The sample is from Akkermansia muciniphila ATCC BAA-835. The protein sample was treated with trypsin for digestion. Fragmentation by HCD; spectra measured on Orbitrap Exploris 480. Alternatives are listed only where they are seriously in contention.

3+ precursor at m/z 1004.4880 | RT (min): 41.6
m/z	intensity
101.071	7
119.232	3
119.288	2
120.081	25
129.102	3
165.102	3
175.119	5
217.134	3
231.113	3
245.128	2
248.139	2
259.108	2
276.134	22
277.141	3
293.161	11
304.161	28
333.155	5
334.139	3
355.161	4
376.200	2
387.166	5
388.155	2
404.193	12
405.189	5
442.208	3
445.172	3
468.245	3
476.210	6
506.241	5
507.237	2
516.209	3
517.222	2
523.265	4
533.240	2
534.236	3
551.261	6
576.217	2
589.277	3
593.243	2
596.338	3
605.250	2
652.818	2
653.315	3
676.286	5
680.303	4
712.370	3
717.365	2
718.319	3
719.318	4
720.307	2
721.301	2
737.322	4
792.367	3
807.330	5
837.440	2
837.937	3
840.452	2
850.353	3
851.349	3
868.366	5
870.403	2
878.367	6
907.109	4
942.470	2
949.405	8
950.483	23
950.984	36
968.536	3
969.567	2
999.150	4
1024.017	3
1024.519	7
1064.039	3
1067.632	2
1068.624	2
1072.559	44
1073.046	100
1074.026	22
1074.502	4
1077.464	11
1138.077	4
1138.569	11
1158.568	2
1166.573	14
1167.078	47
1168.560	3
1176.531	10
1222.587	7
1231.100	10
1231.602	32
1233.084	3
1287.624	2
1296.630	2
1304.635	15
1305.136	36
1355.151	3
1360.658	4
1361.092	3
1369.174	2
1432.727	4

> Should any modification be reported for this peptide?
No, none.

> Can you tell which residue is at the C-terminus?
Arginine [R].

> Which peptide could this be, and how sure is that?
* AGFQFEGMPFPEQLKKVQAAMAEGDER: 99%

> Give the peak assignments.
{"101.071": "a2", "120.081": "immonium F", "175.119": "y1", "217.134": "internal-PF-CO", "245.128": "internal-PF", "248.139": "a3", "276.134": "b3", "304.161": "y2", "333.155": "internal-GFQ", "334.139": "internal-FEG", "355.161": "internal-PEQ", "376.200": "a4", "387.166": "b4-NH3", "404.193": "b4", "468.245": "internal-PEQL", "476.210": "y4", "523.265": "a5", "534.236": "b5-NH3", "551.261": "b5", "596.338": "internal-PEQLK", "605.250": "y5", "652.818": "y12^2+", "653.315": "y12^2+ isotope", "676.286": "y6", "680.303": "b6", "712.370": "internal-PFPEQL", "719.318": "b7-H2O", "737.322": "b7", "807.330": "y7", "837.440": "y15^2+", "837.937": "y15^2+ isotope", "850.353": "b8-H2O", "851.349": "b8-H2O isotope", "868.366": "b8", "878.367": "y8", "949.405": "y9", "950.483": "y17^2+", "950.984": "y17^2+ isotope", "1024.017": "y18^2+", "1064.039": "y19-NH3^2+", "1077.464": "y10", "1166.573": "y21^2+", "1176.531": "y11", "1222.587": "y22-NH3^2+", "1231.100": "y22^2+", "1304.635": "y12", "1432.727": "y13"}

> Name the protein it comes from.
ROK family protein (Amuc_0590, B2UPF0), residues 349 to 375.

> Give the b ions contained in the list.
b3, b4, b5, b6, b7 and b8.